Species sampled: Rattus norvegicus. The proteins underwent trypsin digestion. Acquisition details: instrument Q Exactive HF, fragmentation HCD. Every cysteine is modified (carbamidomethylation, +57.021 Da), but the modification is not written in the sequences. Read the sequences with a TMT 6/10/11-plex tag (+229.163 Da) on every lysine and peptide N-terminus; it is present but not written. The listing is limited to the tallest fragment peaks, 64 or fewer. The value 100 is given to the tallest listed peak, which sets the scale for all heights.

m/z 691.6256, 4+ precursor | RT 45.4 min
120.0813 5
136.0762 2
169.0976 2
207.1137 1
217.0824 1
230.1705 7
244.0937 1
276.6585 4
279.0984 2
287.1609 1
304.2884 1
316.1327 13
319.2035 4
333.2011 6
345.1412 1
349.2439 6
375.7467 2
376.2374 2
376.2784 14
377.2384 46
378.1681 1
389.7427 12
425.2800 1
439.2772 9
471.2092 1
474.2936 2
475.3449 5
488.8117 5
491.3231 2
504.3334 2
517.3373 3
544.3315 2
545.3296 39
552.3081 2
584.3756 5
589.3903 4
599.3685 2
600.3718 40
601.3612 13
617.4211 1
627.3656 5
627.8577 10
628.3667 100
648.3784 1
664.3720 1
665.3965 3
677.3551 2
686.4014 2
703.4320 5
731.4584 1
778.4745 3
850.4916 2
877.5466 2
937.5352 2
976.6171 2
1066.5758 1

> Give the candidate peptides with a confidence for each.
GAHGIIVVYDVTDQESFNNVK
Probability correct: 99%

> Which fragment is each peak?
376.2784,y1
389.7427,b6++
627.8577,b10++
439.2772,b7++
230.1705,whole tag
333.2011,b5++
475.3449,y2
703.4320,y4
120.0813,imm F
488.8117,b8++
589.3903,y3
276.6585,b4++
665.3965,b5
778.4745,b6
877.5466,b7
686.4014,y4-NH3
937.5352,y6
552.3081,b4
136.0762,imm Y
976.6171,b8
378.1681,int. VYD
345.1412,int. TDQ
1066.5758,y7

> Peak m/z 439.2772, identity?
Peak at m/z 439.2772, assigned b7++: the first 7 residues (GAHGIIV), charge 2+.

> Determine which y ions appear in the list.
y1, y2, y3, y4, y6 and y7.

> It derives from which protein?
Ras-related protein Rab-1A (Rab1A, Q6NYB7), residues 83 to 103 (other genes whose proteins hold it: 1).

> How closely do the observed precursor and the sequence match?
Since the calculated m/z is 691.6234, the error works out to +3.2 ppm.